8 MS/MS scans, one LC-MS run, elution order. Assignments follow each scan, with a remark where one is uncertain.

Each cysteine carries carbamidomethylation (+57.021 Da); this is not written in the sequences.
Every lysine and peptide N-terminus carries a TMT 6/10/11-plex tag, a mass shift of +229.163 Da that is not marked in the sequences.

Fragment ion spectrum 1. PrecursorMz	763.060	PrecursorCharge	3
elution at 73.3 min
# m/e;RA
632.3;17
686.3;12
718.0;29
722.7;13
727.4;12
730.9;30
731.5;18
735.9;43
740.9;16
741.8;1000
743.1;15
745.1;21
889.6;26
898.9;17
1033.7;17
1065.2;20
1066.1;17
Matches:
1. NMGPRP[Oxidation]GAPSQGLFGQPSSR picked at isotope +1 - 35%
2. NM[Oxidation]GPRPGAPSQGLFGQPSSR picked at isotope +1 - 10%
Peak identities for the first candidate: -

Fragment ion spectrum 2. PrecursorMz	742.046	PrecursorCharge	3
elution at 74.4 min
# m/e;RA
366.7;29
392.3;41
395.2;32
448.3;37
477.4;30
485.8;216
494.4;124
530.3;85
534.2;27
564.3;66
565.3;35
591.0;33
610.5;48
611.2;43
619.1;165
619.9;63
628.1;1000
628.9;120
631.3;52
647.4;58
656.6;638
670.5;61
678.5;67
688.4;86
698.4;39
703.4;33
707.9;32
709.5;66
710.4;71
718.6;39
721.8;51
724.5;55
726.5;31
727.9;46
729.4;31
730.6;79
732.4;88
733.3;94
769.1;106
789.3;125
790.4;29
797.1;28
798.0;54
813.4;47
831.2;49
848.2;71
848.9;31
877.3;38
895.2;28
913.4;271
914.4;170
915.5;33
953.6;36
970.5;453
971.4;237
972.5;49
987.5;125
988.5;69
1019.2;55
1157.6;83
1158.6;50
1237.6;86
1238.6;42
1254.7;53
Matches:
1. NGETGPQGPP[Oxidation]GPTGP[Oxidation]AGDK - 75%
Peak identities:
| m/z | ion |
|---|---|
| 395.2 | y6++ |
| 485.8 | b8++ |
| 494.4 | y8++ |
| 530.3 | b3 |
| 591.0 | b10++ |
| 628.1 | y11++ |
| 631.3 | b4 |
| 656.6 | y12++ |
| 688.4 | b5 |
| 732.4 | y5 |
| 769.1 | y14++ |
| 789.3 | y6 |
| 790.4 | y6 isotope |
| 913.4 | b7 |
| 914.4 | b7 isotope |
| 970.5 | b8 |
| 971.4 | b8 isotope |
| 987.5 | y8 |
| 988.5 | y8 isotope |
| 1157.6 | y10 |
| 1158.6 | y10 isotope |
| 1237.6 | b11 |
| 1238.6 | b11 isotope |
| 1254.7 | y11 |

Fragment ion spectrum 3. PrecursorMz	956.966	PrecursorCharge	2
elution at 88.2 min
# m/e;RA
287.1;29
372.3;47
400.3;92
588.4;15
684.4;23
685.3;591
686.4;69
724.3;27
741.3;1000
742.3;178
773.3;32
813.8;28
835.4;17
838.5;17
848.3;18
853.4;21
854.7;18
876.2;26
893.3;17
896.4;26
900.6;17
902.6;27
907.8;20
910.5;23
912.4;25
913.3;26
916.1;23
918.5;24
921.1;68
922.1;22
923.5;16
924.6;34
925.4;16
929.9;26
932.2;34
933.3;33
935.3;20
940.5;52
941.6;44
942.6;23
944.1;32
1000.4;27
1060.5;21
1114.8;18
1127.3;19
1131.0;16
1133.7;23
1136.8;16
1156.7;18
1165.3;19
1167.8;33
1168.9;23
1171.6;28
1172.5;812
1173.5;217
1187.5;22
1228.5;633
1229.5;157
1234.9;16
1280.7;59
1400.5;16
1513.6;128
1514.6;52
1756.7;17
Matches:
1. GIP[Oxidation]GDPAFGDP[Oxidation]GPP[Oxidation]GER - 35%
Peak identities:
| m/z | ion |
|---|---|
| 372.3 | a2 |
| 400.3 | b2 |
| 685.3 | b5 |
| 686.4 | b5 isotope |
| 724.3 | y7-NH3 |
| 741.3 | y7 |
| 742.3 | y7 isotope |
| 813.8 | y16++ |
| 835.4 | b7-H2O |
| 853.4 | b7 |
| 896.4 | y9-NH3 |
| 913.3 | y9 |
| 1000.4 | b8 |
| 1060.5 | y10 |
| 1172.5 | b10 |
| 1173.5 | b10 isotope |
| 1228.5 | y12 |
| 1229.5 | y12 isotope |
| 1513.6 | y15 |
| 1514.6 | y15 isotope |

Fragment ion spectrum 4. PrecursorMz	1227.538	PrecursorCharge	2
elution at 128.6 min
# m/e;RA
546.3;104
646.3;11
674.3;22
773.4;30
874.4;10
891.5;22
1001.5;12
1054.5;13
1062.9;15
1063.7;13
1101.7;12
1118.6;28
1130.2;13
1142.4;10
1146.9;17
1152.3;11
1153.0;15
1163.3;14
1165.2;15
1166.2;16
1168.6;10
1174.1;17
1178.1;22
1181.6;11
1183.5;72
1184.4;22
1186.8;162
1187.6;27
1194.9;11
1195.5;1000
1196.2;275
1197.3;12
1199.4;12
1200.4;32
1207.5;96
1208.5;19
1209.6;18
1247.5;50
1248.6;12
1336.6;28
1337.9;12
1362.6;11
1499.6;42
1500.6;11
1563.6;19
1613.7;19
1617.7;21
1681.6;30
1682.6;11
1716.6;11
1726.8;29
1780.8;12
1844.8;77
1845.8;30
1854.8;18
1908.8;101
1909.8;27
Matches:
1. NSDGAVTW[Dioxidation]DEYNIQM[Oxidation]YDR - 90%
Peak identities:
| m/z | ion |
|---|---|
| 546.3 | b3 |
| 674.3 | b5 |
| 773.4 | b6 |
| 1118.6 | y8 |
| 1207.5 | b9 |
| 1208.5 | b9 isotope |
| 1247.5 | y9 |
| 1248.6 | y9 isotope |
| 1336.6 | b10 |
| 1499.6 | b11 |
| 1500.6 | b11 isotope |
| 1613.7 | b12 |
| 1681.6 | y12 |
| 1682.6 | y12 isotope |
| 1726.8 | b13 |
| 1908.8 | y15 |
| 1909.8 | y15 isotope |

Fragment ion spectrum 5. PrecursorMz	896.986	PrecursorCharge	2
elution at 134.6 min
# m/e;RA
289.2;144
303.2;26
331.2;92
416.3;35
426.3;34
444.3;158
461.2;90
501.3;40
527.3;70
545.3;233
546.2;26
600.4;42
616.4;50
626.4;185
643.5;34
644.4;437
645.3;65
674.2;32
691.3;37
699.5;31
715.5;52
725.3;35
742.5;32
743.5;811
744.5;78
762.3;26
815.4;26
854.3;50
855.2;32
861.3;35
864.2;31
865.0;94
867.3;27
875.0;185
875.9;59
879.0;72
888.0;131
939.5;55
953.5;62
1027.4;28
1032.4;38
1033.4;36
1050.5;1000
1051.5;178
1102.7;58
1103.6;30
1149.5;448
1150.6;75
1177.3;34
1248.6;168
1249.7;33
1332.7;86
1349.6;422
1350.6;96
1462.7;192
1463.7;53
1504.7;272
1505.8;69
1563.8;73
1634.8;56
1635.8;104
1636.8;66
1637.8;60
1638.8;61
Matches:
1. TITVVPVYTEGDGGR - 99%
Peak identities:
| m/z | ion |
|---|---|
| 289.2 | y3 |
| 303.2 | a1 |
| 331.2 | b1 |
| 416.3 | a2 |
| 426.3 | b2-H2O |
| 444.3 | b2 |
| 461.2 | y5 |
| 527.3 | b3-H2O |
| 545.3 | b3 |
| 546.2 | b3 isotope |
| 616.4 | a4 |
| 626.4 | b4-H2O |
| 644.4 | b4 |
| 645.3 | b4 isotope |
| 674.2 | y7-NH3 |
| 691.3 | y7 |
| 715.5 | a5 |
| 725.3 | b5-H2O |
| 743.5 | b5 |
| 744.5 | b5 isotope |
| 854.3 | y8 |
| 855.2 | y8 isotope |
| 888.0 | p-H2O++ |
| 939.5 | b7 |
| 953.5 | y9 |
| 1032.4 | y10-H2O |
| 1050.5 | y10 |
| 1051.5 | y10 isotope |
| 1102.7 | b8 |
| 1103.6 | b8 isotope |
| 1149.5 | y11 |
| 1150.6 | y11 isotope |
| 1248.6 | y12 |
| 1249.7 | y12 isotope |
| 1332.7 | b10 |
| 1349.6 | y13 |
| 1350.6 | y13 isotope |
| 1462.7 | y14 |
| 1463.7 | y14 isotope |
| 1504.7 | b12 |
| 1505.8 | b12 isotope |

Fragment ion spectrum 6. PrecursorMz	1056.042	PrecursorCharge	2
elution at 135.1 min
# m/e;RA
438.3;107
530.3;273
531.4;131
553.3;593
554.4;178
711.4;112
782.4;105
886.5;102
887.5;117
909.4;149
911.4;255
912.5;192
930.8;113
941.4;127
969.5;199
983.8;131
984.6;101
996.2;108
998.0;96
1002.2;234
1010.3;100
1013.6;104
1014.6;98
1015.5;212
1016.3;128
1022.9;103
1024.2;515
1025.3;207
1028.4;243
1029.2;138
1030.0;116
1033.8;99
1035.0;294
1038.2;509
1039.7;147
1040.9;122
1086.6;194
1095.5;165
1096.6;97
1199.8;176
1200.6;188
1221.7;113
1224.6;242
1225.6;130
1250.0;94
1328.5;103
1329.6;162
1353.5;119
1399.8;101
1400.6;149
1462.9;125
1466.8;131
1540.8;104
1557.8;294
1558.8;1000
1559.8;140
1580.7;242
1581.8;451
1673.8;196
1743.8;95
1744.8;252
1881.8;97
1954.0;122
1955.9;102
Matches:
1. HADSAAELAEQIDNLQR picked at isotope +1 - 99%
Peak identities:
| m/z | ion |
|---|---|
| 438.3 | b2 |
| 530.3 | y4 |
| 531.4 | y4 isotope |
| 553.3 | b3 |
| 554.4 | b3 isotope |
| 711.4 | b5 |
| 782.4 | b6 |
| 886.5 | y7 |
| 911.4 | b7 |
| 912.5 | b7 isotope |
| 1015.5 | y8 |
| 1016.3 | y8 isotope |
| 1086.6 | y9 |
| 1095.5 | b9 |
| 1096.6 | b9 isotope |
| 1224.6 | b10 |
| 1225.6 | b10 isotope |
| 1328.5 | y11 |
| 1399.8 | y12 |
| 1557.8 | y14 |
| 1580.7 | b13 |
| 1743.8 | y16 |

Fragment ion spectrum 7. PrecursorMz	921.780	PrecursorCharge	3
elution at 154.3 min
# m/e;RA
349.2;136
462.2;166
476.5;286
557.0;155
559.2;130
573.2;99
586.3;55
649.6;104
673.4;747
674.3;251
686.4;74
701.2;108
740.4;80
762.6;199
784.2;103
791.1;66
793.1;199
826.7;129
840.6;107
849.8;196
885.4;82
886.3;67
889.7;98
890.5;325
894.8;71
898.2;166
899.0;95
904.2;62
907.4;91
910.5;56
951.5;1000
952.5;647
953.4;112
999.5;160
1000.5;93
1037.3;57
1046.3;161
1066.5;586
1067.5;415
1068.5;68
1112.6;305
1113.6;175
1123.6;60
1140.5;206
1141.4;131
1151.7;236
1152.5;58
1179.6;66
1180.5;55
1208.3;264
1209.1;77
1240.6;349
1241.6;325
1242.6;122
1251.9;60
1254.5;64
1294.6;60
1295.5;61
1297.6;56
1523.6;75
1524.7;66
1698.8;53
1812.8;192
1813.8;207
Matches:
1. TDLNPDNLQGGDDLDP[Oxidation]NYVLSSR - 60%
Peak identities:
| m/z | ion |
|---|---|
| 349.2 | y3 |
| 462.2 | y4 |
| 476.5 | y8++ |
| 557.0 | b8++ |
| 559.2 | b3 |
| 649.6 | b10++ |
| 673.4 | b4 |
| 674.3 | b4 isotope |
| 762.6 | y14++ |
| 793.1 | b13++ |
| 826.7 | y15++ |
| 840.6 | b14-H2O++ |
| 849.8 | b14++ |
| 885.4 | b6 |
| 898.2 | b15-H2O++ |
| 951.5 | y8 |
| 952.5 | y8 isotope |
| 999.5 | b7 |
| 1000.5 | b7 isotope |
| 1046.3 | y19++ |
| 1066.5 | y9 |
| 1067.5 | y9 isotope |
| 1112.6 | b8 |
| 1113.6 | b8 isotope |
| 1151.7 | b19++ |
| 1179.6 | y10 |
| 1180.5 | y10 isotope |
| 1240.6 | b9 |
| 1241.6 | b9 isotope |
| 1294.6 | y11 |
| 1297.6 | b10 |
| 1523.6 | y14 |
| 1524.7 | y14 isotope |
| 1812.8 | b15 |
| 1813.8 | b15 isotope |

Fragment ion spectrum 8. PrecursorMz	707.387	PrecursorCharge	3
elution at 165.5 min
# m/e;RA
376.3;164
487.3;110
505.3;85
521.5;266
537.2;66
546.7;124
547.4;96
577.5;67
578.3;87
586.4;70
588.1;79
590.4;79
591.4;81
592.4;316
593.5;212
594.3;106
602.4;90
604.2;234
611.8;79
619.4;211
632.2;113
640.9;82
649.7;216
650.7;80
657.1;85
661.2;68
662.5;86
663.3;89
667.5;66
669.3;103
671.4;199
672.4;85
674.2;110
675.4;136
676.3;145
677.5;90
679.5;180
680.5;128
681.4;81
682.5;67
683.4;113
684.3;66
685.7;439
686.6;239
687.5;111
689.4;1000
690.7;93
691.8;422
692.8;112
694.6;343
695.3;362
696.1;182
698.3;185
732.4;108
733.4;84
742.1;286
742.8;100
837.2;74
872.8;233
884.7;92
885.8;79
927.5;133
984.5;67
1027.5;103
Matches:
1. TPLSDLQGMNTLNEK picked at isotope +1 - 85%
Peak identities:
| m/z | ion |
|---|---|
| 376.3 | y1 |
| 505.3 | y2 |
| 521.5 | b8++ |
| 602.4 | y3-NH3 |
| 619.4 | y3 |
| 685.7 | b11-H2O++ |
| 694.6 | b11++ |
| 732.4 | y4 |
| 872.8 | b14++ |
| 984.5 | b7 |

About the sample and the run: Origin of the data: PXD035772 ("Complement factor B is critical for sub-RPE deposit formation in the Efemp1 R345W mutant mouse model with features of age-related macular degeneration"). This sample is of Mus musculus origin. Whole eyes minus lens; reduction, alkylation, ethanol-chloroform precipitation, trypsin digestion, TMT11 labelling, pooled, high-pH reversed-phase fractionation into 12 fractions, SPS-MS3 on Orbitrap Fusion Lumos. Peptides were generated by digestion with trypsin. Acquisition: CID on Orbitrap Fusion Lumos. Fragments were measured at unit resolution, so match them within 0.5 m/z.